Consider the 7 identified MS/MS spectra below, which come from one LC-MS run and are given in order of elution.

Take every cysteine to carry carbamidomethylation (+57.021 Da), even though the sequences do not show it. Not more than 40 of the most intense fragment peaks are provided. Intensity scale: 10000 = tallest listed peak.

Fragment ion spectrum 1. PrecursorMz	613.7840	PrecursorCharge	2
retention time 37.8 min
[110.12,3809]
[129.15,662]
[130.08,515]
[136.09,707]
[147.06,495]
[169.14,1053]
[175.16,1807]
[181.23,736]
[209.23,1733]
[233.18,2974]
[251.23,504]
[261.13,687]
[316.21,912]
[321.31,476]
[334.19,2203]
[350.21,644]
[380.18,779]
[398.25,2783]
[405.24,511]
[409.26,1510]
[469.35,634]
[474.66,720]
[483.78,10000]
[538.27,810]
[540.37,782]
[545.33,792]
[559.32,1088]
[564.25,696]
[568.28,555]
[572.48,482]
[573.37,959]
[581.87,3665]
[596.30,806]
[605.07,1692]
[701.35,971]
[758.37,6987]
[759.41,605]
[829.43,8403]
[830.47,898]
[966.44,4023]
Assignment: M[Oxidation]LHAGYEAYR
Posterior probability: 99%
Chemical formula: C54H79N15O16S; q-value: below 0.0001; Taxon: Salmonella phage; Neutral mass: 1225.553 Da
Marked peaks:
  483.78 y8 2+
  829.43 y7
  758.37 y6
  966.44 y8
  110.12 imm(H)
  233.18 a2
  398.25 b3
  175.16 y1
  605.07 precursor-H2O 2+
  409.26 y3
  701.35 y5
  830.47 y7 isotope
  538.27 y4
  540.37 y9 2+
  380.18 b3-H2O
  136.09 imm(Y)
  261.13 b2
  469.35 b4
  759.41 y6 isotope
  321.31 y2-NH3

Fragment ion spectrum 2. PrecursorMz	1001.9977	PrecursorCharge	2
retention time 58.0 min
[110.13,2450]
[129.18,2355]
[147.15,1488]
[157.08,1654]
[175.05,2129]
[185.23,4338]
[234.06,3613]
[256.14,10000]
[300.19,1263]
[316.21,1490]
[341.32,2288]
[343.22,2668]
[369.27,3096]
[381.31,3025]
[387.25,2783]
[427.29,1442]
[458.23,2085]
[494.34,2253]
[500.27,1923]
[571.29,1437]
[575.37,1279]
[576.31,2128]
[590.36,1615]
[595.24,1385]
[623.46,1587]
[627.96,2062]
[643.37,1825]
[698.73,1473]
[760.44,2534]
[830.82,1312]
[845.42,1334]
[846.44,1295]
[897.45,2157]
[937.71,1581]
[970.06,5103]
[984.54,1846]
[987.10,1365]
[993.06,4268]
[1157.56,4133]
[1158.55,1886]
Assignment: LAALMAQM[Oxidation]PYHHEIFSK
Posterior probability: 95%
Chemical formula: C91H139N23O24S2; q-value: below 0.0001; Taxon: Salmonella phage; Neutral mass: 2001.981 Da
Marked peaks:
  256.14 b3
  185.23 b2
  993.06 precursor-H2O 2+
  1157.56 y9
  234.06 y2
  369.27 b4
  381.31 y3
  760.44 y6
  110.13 imm(H)
  129.18 y1-H2O
  341.32 a4
  494.34 y4
  897.45 y7
  500.27 b5
  1158.55 y9 isotope
  157.08 a2
  623.46 y5
  147.15 y1
  571.29 b6
  846.44 b8

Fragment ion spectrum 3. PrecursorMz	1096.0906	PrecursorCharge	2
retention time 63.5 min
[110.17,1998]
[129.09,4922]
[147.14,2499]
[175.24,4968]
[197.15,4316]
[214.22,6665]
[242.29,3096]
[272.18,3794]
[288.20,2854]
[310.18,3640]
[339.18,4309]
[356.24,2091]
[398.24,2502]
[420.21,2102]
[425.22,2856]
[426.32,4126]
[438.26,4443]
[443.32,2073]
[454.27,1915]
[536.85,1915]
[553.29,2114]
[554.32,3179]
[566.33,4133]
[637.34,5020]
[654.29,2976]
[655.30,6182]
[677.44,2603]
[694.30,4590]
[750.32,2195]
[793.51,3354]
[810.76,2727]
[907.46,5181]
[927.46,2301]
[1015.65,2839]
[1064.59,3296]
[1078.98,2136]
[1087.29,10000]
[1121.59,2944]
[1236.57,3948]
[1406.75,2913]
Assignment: QINSQTLGLDTLNVQQKYK
Posterior probability: 99%
Chemical formula: C95H159N27O32; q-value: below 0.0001; Neutral mass: 2190.167 Da
Marked peaks:
  1087.29 precursor-H2O 2+
  214.22 a2
  655.30 b6-NH3
  907.46 y7
  129.09 y1-H2O
  694.30 y5
  438.26 y3
  339.18 b3-NH3
  566.33 y4
  1236.57 y10
  310.18 y2
  793.51 y6
  554.32 b5-NH3
  242.29 b2
  654.29 b6-H2O
  1121.59 y9
  1406.75 y12
  425.22 b4-H2O
  810.76 y14 2+
  677.44 y5-NH3
  147.14 y1
  927.46 a9
  553.29 b5-H2O
  420.21 y3-H2O
  356.24 b3
  443.32 b4

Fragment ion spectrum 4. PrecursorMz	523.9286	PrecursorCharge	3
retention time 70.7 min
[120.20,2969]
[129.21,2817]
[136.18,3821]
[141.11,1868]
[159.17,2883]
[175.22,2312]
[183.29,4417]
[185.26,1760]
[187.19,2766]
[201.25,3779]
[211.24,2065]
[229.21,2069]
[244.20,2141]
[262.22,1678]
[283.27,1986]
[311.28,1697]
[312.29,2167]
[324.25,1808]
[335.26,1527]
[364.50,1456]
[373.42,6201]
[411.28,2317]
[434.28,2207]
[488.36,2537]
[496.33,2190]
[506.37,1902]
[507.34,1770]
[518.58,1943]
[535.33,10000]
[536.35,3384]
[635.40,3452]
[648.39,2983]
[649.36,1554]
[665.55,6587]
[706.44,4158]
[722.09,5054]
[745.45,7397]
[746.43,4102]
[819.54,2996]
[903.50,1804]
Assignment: GEGLYFSAPITVCR
Posterior probability: 99%
Chemical formula: C70H108N18O21S; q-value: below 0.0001; Taxon: Salmonella phage; Neutral mass: 1568.764 Da
Marked peaks:
  535.33 y4
  745.45 y6
  373.42 y6 2+
  746.43 y6 isotope
  136.18 imm(Y)
  536.35 y4 isotope
  648.39 y5
  120.20 imm(F)
  159.17 a2
  187.19 b2
  175.22 y1
  434.28 y3
  244.20 b3
  903.50 y8
  335.26 y2

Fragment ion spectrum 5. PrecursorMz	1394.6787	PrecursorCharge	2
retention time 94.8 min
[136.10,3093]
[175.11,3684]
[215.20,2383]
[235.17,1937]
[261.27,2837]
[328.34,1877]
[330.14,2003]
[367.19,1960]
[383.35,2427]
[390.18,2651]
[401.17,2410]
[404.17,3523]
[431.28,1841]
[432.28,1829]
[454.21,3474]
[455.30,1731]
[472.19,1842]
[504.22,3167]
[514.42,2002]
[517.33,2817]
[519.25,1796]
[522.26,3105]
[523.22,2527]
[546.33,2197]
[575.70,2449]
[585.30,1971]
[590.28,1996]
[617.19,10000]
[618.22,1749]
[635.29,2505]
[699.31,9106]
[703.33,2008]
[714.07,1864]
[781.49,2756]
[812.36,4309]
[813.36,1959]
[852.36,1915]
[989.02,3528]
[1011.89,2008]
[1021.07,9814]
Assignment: ATIDAYIPPQSLEEM[Oxidation]WDIPGLQER
Posterior probability: 90%
Chemical formula: C124H190N30O41S; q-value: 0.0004; Neutral mass: 2787.343 Da
Marked peaks:
  617.19 b6-H2O
  1021.07 y17 2+
  699.31 y6
  812.36 y7
  175.11 y1
  454.21 b5-H2O
  136.10 imm(Y)
  635.29 b6
  401.17 b4
  585.30 y5-NH3
  813.36 y7 isotope
  472.19 b5
  618.22 b6-H2O isotope

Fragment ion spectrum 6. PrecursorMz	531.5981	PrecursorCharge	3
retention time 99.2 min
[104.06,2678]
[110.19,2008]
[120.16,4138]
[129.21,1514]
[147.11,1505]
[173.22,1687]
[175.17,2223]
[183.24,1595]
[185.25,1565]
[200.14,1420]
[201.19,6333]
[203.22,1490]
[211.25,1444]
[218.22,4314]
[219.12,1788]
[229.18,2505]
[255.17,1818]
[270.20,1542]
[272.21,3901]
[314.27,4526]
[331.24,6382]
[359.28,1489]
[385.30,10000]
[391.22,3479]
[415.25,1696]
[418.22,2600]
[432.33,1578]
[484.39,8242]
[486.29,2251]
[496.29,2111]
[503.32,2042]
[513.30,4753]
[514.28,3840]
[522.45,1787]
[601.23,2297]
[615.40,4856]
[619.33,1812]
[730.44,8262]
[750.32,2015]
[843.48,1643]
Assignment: EVFGADMLDMVLPR
Posterior probability: 99%
Chemical formula: C70H113N17O21S2; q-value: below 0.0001; Neutral mass: 1591.772 Da
Marked peaks:
  385.30 y3
  730.44 y6
  484.39 y4
  201.19 a2
  615.40 y5
  120.16 imm(F)
  272.21 y2
  104.06 imm(M)
  229.18 b2
  486.29 b5-H2O
  175.17 y1
  750.32 b7
  255.17 y2-NH3
  619.33 b6
  415.25 b4-H2O
  843.48 y7
  432.33 b8 2+
  211.25 b2-H2O

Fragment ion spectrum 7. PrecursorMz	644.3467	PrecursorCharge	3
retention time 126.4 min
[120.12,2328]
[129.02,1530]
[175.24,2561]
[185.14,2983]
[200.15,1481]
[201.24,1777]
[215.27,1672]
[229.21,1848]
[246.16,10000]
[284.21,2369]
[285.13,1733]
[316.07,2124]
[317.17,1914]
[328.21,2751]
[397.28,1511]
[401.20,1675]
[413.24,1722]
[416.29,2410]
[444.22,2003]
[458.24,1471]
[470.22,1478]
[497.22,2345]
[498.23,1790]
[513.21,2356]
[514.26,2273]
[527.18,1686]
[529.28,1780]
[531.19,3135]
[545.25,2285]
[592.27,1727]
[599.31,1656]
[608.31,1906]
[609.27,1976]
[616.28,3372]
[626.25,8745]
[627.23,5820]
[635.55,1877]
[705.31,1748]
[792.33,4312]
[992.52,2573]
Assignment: LAVLTGDAVVTVSLECQR
Posterior probability: 99%
Chemical formula: C82H143N23O28S; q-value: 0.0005; Neutral mass: 1930.018 Da
Marked peaks:
  792.33 y6
  185.14 b2
  992.52 y8
  175.24 y1
  284.21 b3
  705.31 y5
  592.27 y4
  397.28 b4
  470.22 b10 2+

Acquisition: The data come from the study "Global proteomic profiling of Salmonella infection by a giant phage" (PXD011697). The origin of the sample is Salmonella phage SPN3US. The protease used was trypsin. Measured on Orbitrap Fusion Lumos. Fragments were measured at unit resolution, so match them within 0.5 m/z.